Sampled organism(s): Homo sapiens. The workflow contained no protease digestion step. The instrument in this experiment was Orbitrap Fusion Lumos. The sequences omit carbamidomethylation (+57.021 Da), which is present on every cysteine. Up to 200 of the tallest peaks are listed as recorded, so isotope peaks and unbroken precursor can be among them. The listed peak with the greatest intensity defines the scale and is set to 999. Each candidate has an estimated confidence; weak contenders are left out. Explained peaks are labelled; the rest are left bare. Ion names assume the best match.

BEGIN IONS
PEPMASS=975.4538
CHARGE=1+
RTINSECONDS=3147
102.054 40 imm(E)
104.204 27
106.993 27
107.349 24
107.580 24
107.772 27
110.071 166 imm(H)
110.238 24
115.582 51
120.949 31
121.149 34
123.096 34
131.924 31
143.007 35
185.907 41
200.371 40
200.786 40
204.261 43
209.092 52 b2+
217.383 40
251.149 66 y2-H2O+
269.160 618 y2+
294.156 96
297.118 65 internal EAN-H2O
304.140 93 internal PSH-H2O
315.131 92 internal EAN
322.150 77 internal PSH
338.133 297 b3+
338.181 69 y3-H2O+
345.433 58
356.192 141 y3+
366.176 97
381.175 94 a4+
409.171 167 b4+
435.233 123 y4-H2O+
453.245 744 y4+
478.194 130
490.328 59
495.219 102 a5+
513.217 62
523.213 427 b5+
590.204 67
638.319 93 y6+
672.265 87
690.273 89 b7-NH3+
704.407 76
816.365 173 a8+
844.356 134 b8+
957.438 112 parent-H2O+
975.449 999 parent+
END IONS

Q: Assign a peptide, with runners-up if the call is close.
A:
- (-17.03)-QPEANPSHL	99%